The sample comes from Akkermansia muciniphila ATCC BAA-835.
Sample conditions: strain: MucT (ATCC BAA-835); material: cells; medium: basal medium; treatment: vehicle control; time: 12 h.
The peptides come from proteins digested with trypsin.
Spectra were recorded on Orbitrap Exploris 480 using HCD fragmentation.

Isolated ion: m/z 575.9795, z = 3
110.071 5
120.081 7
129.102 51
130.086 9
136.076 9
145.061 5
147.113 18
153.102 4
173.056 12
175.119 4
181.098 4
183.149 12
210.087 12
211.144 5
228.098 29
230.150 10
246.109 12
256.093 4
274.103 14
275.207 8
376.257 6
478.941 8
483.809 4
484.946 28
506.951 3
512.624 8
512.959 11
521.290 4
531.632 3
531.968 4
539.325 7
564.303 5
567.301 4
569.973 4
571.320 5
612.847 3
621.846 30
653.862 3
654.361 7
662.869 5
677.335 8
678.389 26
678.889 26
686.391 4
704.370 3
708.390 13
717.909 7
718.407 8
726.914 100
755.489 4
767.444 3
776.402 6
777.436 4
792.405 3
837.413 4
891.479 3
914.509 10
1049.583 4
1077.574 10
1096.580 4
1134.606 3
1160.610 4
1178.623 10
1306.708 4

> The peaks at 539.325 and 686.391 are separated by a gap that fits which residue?
It works out to 147.066, which fits phenylalanine (F) (residue mass 147.068).

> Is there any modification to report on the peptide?
No, none.

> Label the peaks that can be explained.
y12 2+ (726.914), y1-H2O (129.102), y10 2+ (621.846), y12 3+ (484.946), y11 2+ isotope (678.889), y11 2+ (678.389), y1 (147.113), b3 (274.103), PL-CO internal (183.149), a3 (246.109), b2 (173.056), TK internal (230.150), y7 (914.509), Imm-Y (136.076), y1-NH3 (130.086), y2 (275.207), y12-NH3 2+ (718.407), Imm-F (120.081), y4 (539.325), y12-H2O 2+ (717.909), PLTARD internal (654.361), y3 (376.257), PL internal (211.144), a2 (145.061), y9 2+ (571.320), b3-H2O (256.093), y5 (686.391), y13 2+ (777.436), p-H2O 3+ (569.973), y10-H2O 2+ (612.847)

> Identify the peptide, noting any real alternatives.
DGTPLTARDLFYTKK
Match probability: 99%